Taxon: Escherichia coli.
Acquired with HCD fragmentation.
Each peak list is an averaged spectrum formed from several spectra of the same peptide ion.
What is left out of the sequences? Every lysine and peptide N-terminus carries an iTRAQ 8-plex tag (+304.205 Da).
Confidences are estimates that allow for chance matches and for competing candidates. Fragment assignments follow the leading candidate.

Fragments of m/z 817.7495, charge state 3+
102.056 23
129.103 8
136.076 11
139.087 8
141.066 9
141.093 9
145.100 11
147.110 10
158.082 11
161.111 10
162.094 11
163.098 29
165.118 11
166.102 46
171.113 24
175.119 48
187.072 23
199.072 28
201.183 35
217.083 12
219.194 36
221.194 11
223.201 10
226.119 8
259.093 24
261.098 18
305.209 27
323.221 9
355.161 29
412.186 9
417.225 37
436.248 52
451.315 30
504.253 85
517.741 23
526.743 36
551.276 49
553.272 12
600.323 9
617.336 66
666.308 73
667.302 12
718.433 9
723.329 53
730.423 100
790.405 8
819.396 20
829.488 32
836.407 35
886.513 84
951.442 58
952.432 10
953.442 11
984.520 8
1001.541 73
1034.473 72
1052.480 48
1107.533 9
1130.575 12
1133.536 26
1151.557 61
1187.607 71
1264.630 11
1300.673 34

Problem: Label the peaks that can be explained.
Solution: 175.119 is y1 +R; 417.225 is y4 +GGQ; 504.253 is y5 +S; 617.336 is y6 +L; 730.423 is y7 +L; 829.488 is y8 +V; 886.513 is y9 +G; 1001.541 is y10 +N(deam); 1130.575 is y11 +E; 1187.607 is y12 +G; 1300.673 is y13 +I; 436.248 is b1 +M; 551.276 is b2 +D; 666.308 is b3 +N(deam); 723.329 is b4 +G; 836.407 is b5 +L; 951.442 is b6 +D; 1052.480 is b7 +T; 1151.557 is b8 +V; 1264.630 is b9 +I; 984.520 is y10-NH3; 819.396 is b5-NH3; 1034.473 is b7-H2O; 1133.536 is b8-H2O; 171.113 is GL internal; 187.072 is GE internal; 199.072 is DT-H2O internal; 217.083 is DT internal; 102.056 is Imm-E; 305.209 is cleaved tag; 667.302 is b3 13C; 952.432 is b6 13C; 953.442 is b6 13C2

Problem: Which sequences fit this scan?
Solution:
  MDN(deam)GLDTVIGEN(deam)GVLLSGGQR | 99%

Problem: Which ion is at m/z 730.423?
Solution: m/z 730.423, ion y7, the last 7 residues (LLSGGQR), charge 1+.

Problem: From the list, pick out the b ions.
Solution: b1, b2, b3, b4, b5, b6, b7, b8 and b9.